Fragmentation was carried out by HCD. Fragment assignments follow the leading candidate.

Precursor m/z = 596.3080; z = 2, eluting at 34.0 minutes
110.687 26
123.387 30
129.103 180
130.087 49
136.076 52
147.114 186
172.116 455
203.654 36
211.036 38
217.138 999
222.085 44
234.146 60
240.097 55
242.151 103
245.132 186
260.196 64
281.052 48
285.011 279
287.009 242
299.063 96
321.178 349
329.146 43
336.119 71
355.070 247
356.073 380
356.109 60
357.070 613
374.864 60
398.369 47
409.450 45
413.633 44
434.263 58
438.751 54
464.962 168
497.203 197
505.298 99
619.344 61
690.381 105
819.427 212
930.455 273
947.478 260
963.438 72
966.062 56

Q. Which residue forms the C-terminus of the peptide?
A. K, lysine.

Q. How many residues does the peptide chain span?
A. Number of residues: 11.

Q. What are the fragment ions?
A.
- 147.114: y1 +K
- 234.146: y2 +S
- 321.178: y3 +S
- 434.263: y4 +I
- 505.298: y5 +A
- 619.344: y6 +N
- 690.381: y7 +A
- 819.427: y8 +E
- 947.478: y9 +Q
- 245.132: b2 +MI
- 129.103: y1-H2O
- 130.087: y1-NH3
- 930.455: y9-NH3
- 217.138: a2
- 242.151: internal IQ
- 329.146: internal QEA

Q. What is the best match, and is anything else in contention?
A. MIQEANAISSK (confidence 99%)

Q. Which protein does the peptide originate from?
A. Kinesin-like protein KIF14 (KIF14, Q15058), residues 1093 to 1103.

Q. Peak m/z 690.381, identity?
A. m/z 690.381 corresponds to y7, i.e. the last 7 residues (ANAISSK), charge 1+.

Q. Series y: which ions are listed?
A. y1, y2, y3, y4, y5, y6, y7, y8 and y9.